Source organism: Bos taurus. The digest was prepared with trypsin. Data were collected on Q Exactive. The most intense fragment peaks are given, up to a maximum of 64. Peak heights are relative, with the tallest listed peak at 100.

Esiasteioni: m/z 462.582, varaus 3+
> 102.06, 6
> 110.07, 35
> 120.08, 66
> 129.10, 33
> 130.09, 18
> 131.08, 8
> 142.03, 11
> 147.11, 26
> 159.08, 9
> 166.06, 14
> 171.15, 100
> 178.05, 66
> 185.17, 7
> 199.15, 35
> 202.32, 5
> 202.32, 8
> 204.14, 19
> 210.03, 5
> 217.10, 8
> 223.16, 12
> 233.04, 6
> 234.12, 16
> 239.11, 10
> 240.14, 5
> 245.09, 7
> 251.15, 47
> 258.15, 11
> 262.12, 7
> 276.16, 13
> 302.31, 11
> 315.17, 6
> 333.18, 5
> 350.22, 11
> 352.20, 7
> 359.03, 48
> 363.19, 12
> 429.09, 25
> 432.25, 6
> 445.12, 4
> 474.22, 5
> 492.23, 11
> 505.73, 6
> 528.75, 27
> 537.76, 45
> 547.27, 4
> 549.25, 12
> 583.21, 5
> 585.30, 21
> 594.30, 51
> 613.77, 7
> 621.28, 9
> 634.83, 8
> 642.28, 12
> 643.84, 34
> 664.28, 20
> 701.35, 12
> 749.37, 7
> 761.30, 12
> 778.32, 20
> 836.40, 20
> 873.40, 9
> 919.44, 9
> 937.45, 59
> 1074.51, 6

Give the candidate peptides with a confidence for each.
VVLHTSKEESEK
How sure: 0.99

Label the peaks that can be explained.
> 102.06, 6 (imm(E))
> 110.07, 35 (imm(H))
> 120.08, 66 (?)
> 129.10, 33 (y1-H2O+)
> 130.09, 18 (y1-NH3+)
> 131.08, 8 (?)
> 142.03, 11 (?)
> 147.11, 26 (y1+)
> 159.08, 9 (?)
> 166.06, 14 (?)
> 171.15, 100 (a2+)
> 178.05, 66 (?)
> 185.17, 7 (?)
> 199.15, 35 (b2+)
> 202.32, 5 (?)
> 202.32, 8 (?)
> 204.14, 19 (?)
> 210.03, 5 (?)
> 217.10, 8 (?)
> 223.16, 12 (int. LH-CO)
> 233.04, 6 (?)
> 234.12, 16 (?)
> 239.11, 10 (int. HT)
> 240.14, 5 (?)
> 245.09, 7 (?)
> 251.15, 47 (int. LH)
> 258.15, 11 (y2-H2O+)
> 262.12, 7 (?)
> 276.16, 13 (y2+)
> 302.31, 11 (?)
> 315.17, 6 (?)
> 333.18, 5 (?)
> 350.22, 11 (int. VLH)
> 352.20, 7 (int. LHT)
> 359.03, 48 (?)
> 363.19, 12 (y3+)
> 429.09, 25 (?)
> 432.25, 6 (?)
> 445.12, 4 (?)
> 474.22, 5 (y4-H2O+)
> 492.23, 11 (y4+)
> 505.73, 6 (?)
> 528.75, 27 (y9-H2O++)
> 537.76, 45 (y9++)
> 547.27, 4 (?)
> 549.25, 12 (?)
> 583.21, 5 (?)
> 585.30, 21 (y10-H2O++)
> 594.30, 51 (y10++)
> 613.77, 7 (?)
> 621.28, 9 (y5+)
> 634.83, 8 (y11-H2O++)
> 642.28, 12 (?)
> 643.84, 34 (y11++)
> 664.28, 20 (?)
> 701.35, 12 (?)
> 749.37, 7 (y6+)
> 761.30, 12 (?)
> 778.32, 20 (?)
> 836.40, 20 (y7+)
> 873.40, 9 (?)
> 919.44, 9 (y8-H2O+)
> 937.45, 59 (y8+)
> 1074.51, 6 (y9+)

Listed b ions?
b2.